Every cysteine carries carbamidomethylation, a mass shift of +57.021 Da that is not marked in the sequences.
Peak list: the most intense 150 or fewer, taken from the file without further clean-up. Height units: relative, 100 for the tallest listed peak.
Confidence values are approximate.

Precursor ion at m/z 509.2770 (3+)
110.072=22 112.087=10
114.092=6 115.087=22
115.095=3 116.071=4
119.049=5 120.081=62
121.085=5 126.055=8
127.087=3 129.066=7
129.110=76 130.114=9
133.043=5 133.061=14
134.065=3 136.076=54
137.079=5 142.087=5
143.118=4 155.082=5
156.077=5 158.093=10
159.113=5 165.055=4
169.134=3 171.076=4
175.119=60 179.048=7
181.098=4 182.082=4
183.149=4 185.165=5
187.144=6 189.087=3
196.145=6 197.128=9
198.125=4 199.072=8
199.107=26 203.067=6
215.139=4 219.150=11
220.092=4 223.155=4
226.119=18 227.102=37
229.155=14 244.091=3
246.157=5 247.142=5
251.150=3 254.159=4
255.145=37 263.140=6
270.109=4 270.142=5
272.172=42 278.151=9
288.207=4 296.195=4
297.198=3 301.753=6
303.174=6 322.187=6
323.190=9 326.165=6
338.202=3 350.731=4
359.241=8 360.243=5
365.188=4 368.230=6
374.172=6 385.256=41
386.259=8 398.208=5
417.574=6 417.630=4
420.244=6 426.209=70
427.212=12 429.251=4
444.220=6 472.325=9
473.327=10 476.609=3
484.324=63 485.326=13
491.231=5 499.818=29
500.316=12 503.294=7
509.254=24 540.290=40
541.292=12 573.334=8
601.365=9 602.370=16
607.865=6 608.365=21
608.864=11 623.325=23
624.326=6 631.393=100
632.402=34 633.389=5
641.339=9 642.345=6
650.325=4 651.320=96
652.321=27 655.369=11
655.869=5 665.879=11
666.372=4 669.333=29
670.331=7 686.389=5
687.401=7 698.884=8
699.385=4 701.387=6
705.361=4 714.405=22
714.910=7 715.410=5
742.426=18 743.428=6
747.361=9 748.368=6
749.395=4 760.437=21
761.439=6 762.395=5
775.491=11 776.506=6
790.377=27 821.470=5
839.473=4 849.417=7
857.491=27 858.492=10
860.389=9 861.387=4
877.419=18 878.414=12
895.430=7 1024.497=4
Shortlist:
* ESARPQPEFVLPR (prob. 99%)
PTMs: none
Chemical formula: C68H108N20O20
Monoisotopic mass: 1524.8049 Da
Intensity explained: 53%
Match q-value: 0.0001
Measured neutral mass: 1524.809 Da
Annotated peaks: 112.09 is imm. R-NH3, 120.08 is imm. F, 121.09 is imm. F isotope, 158.09 is y1-NH3, 175.12 is y1, 189.09 is a2, 198.13 is int PQ-CO, 199.07 is b2-H2O, 199.11 is int PE-CO, 219.15 is int FV-CO, 226.12 is int PQ, 227.10 is int PE, 247.14 is int FV, 254.16 is y2-H2O, 255.15 is y2-NH3, 270.11 is b3-H2O, 272.17 is y2, 326.17 is b6-H2O^2+, 368.23 is y3-NH3, 374.17 is int PEF, 385.26 is y3, 386.26 is y3 isotope, 420.24 is y7-H2O^2+, 426.21 is b4-H2O, 427.21 is b4-H2O isotope, 429.25 is y7^2+, 444.22 is b4, 484.32 is y4, 485.33 is y4 isotope, 631.39 is y5, 632.40 is y5 isotope, 641.34 is a6, 642.35 is a6 isotope, 651.32 is b6-H2O, 652.32 is b6-H2O isotope, 655.37 is y11^2+, 655.87 is y11^2+ isotope, 669.33 is b6, 670.33 is b6 isotope, 698.88 is y12^2+, 699.39 is y12^2+ isotope, 742.43 is y6-H2O, 743.43 is y6-H2O isotope, 760.44 is y6, 761.44 is y6 isotope, 839.47 is y7-H2O, 857.49 is y7, 858.49 is y7 isotope, 877.42 is b8-H2O, 895.43 is b8

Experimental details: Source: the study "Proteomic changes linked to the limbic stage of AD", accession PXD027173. The sample was obtained from Homo sapiens. Recorded for this sample: material: brain tissue, entorhinal cortex; clinical group: Alzheimer's disease (Braak stage III-IV); extract: NAS-d3 chemical acetylation, unenriched peptides (global proteome and acetylome). Proteolysis was carried out with trypsin. The fragmentation method was HCD, and the measurements were made on Q Exactive HF.